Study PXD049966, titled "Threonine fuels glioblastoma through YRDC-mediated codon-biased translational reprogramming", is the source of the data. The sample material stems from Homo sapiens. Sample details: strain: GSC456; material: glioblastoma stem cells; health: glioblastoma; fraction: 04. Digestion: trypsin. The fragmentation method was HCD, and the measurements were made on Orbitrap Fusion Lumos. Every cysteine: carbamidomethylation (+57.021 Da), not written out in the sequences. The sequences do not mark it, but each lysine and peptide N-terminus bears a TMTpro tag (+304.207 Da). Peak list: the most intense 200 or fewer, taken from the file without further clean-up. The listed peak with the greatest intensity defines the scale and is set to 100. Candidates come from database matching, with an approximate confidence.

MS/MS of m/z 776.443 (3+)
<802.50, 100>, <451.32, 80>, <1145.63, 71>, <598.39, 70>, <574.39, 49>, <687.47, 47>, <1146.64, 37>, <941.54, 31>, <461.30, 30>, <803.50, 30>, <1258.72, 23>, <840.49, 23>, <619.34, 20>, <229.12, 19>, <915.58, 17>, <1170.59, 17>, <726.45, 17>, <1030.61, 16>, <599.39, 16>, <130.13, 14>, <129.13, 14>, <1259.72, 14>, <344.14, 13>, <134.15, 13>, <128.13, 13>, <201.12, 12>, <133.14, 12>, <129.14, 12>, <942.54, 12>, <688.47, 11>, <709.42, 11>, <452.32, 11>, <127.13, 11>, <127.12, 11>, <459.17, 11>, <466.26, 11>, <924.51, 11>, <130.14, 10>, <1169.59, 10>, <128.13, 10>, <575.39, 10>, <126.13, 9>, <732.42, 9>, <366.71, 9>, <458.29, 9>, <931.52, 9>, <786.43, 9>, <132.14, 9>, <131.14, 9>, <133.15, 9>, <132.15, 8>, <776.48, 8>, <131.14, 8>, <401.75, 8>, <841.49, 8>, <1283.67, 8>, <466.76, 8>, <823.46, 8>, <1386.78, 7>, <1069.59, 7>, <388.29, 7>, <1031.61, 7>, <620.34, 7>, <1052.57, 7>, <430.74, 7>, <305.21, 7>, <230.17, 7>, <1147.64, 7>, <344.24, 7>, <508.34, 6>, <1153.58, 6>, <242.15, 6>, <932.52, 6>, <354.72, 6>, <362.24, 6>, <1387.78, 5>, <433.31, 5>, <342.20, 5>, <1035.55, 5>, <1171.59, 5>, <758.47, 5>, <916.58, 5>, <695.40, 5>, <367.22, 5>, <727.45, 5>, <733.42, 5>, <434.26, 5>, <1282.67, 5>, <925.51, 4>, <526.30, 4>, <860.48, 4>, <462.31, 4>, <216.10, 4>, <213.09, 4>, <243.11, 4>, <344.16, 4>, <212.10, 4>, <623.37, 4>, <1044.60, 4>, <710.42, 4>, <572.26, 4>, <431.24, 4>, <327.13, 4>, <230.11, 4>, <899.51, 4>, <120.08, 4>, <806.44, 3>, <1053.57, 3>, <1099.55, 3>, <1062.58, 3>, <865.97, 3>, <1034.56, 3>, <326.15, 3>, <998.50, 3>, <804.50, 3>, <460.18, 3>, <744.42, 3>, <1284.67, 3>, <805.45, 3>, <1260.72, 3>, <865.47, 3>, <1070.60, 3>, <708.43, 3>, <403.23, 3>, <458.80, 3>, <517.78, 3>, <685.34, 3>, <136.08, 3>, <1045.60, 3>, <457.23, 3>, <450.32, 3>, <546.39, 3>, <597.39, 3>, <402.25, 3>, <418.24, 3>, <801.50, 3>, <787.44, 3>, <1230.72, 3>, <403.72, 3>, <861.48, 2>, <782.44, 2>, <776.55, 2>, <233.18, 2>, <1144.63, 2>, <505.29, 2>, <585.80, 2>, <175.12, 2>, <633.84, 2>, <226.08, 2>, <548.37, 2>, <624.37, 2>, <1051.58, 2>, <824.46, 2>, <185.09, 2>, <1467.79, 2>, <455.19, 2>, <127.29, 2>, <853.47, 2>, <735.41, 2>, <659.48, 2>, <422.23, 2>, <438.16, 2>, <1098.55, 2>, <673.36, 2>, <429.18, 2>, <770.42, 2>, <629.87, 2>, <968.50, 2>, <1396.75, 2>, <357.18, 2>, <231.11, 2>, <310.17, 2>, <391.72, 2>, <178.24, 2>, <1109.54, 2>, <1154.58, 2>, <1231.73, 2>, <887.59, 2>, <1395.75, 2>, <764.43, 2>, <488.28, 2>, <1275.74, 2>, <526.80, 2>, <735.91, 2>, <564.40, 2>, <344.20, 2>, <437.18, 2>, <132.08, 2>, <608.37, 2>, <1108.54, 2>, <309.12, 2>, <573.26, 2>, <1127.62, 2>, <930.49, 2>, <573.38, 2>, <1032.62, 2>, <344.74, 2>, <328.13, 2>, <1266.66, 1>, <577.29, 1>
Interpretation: GVLLDIDDLQTNQFK
Conf.: 99%
Theoretical neutral mass: 2326.3030 Da | Intensity explained: 73% | Cleavages seen: 14 of 14 | Protein match: Ras GTPase-activating-like protein IQGAP2 (IQGAP2, Q13576) | Residues whose order the peaks leave open: none
Marked peaks:
451.32	y1
598.39	y2
726.45	y3
840.49	y4
941.54	y5
1069.59	y6
362.24	b1
461.30	b2
574.39	b3
687.47	b4
802.50	b5
915.58	b6
1030.61	b7
1145.63	b8
1258.72	b9
1386.78	b10
708.43	y3-H2O
709.42	y3-NH3
823.46	y4-NH3
924.51	y5-NH3
1051.58	y6-H2O
1052.57	y6-NH3
526.30	y6-H2O²⁺
1127.62	b8-H2O
433.31	a2
546.39	a3
659.48	a4
887.59	a6
1230.72	a9
201.12	LD-CO internal
212.10	QT-H2O internal
216.10	TN internal
229.12	LD internal
230.11	QT internal
242.15	LQ internal
243.11	NQ internal
326.15	QTN-H2O internal
342.20	LLD internal
344.14	DID internal
344.16	QTN internal
357.18	DLQ internal
457.23	LDID internal
459.17	DIDD internal
120.08	imm. F
305.21	cleaved tag
126.13	tag reporter
127.12	tag reporter
127.13	tag reporter
128.13	tag reporter
128.13	tag reporter
129.13	tag reporter
129.14	tag reporter
130.13	tag reporter
130.14	tag reporter
131.14	tag reporter
131.14	tag reporter
132.14	tag reporter
132.15	tag reporter
133.14	tag reporter
133.15	tag reporter
134.15	tag reporter
452.32	y1+i
460.18	DIDD internal+i
462.31	b2+i
526.80	y6-H2O²⁺+i
575.39	b3+i
599.39	y2+i
688.47	b4+i
710.42	y3-NH3+i
727.45	y3+i
803.50	b5+i
804.50	b5+2i
824.46	y4-NH3+i
841.49	y4+i
916.58	b6+i
925.51	y5-NH3+i
942.54	y5+i
1031.61	b7+i
1032.62	b7+2i
1053.57	y6-NH3+i
1070.60	y6+i
1146.64	b8+i
1147.64	b8+2i
1231.73	a9+i
1259.72	b9+i
1260.72	b9+2i
1387.78	b10+i